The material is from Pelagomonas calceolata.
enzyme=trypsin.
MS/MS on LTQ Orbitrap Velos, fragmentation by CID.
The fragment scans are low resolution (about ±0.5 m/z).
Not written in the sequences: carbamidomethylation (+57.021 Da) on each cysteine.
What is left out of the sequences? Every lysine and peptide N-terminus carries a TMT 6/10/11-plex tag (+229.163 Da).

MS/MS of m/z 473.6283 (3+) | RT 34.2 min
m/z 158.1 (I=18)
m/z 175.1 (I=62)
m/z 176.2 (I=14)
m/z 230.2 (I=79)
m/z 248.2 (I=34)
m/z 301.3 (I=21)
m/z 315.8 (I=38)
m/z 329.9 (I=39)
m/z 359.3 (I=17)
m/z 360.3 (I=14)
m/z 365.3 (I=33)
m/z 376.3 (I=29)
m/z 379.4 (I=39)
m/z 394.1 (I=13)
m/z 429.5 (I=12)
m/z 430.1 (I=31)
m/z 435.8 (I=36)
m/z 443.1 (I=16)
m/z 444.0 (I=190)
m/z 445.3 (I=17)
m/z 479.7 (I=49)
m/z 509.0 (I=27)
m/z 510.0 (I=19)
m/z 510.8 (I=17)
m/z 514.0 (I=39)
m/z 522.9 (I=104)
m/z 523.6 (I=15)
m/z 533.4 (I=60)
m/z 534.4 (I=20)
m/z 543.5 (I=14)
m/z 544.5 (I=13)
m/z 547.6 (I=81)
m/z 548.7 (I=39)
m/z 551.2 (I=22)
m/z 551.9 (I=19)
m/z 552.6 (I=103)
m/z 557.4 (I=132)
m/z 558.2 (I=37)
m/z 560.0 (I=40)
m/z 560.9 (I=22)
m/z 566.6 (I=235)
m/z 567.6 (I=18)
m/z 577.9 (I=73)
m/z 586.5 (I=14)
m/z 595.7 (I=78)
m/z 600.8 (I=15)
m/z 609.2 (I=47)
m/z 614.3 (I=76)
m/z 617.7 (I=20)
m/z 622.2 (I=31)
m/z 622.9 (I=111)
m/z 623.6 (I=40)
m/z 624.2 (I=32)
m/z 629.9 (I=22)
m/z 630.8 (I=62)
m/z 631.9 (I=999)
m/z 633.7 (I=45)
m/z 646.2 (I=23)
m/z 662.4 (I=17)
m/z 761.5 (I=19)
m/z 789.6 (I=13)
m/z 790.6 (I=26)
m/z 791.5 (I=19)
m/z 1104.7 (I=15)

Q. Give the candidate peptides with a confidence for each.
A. AKVEASSLR 0.99

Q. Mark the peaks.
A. b_7^2+ (566.6); b_4^2+ (444.0); b_7-H2O^2+ (557.4); b_8^2+ (622.9); b_6^2+ (522.9); y_1 (175.1); y_5 (533.4); y_8^2+ (560.0); b_2^2+ (329.9); b_3^2+ (379.4); b_1 (301.3); y_5 isotope (534.4)

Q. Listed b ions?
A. b1, b2, b3, b4, b6, b7 and b8.

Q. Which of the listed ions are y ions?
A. y1, y5 and y8.

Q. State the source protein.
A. Radial spoke head protein 4 homolog A (PECAL_4P09070, A0A8J2WN04), residues 132 to 140.

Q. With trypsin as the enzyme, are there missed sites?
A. 1 (after K2).